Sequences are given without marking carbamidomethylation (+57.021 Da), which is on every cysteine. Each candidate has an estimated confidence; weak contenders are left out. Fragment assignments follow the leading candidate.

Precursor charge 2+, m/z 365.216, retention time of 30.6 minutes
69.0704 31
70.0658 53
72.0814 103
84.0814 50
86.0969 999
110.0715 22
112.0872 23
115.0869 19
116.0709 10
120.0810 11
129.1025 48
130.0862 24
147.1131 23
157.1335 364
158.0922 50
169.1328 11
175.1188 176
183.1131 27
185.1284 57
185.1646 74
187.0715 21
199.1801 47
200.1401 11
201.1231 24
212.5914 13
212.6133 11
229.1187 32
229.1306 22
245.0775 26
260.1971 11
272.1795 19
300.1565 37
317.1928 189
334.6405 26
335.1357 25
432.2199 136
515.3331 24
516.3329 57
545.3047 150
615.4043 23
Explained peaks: {"immonium L/I": 86.0969, "immonium R-NH3": 112.0872, "a2": 157.1335, "y1-NH3": 158.0922, "y1": 175.1188, "b2": 185.1284, "internal DA": 187.0715, "internal ID-CO": 201.1231, "internal ID": 229.1187, "y2-NH3": 229.1306, "internal IDA": 300.1565, "y3": 317.1928, "y4": 432.2199, "y5": 545.3047}
Peptide call: AIIDAAR
Posterior probability: 0.45
Close rivals: ALLDAAR (confidence 0.45)
The sequence fits with Ile and with Leu.
Measured neutral mass: 728.417 Da

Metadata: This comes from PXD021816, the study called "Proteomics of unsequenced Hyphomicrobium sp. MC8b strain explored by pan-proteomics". The sample comes from Hyphomicrobium sp. MC8b. Sample conditions: strain: MC8b; material: cells; medium: mineral minimal medium; time: exponential phase; genome: PRJEB40967. The digesting enzyme was trypsin. These spectra were measured on Q Exactive HF.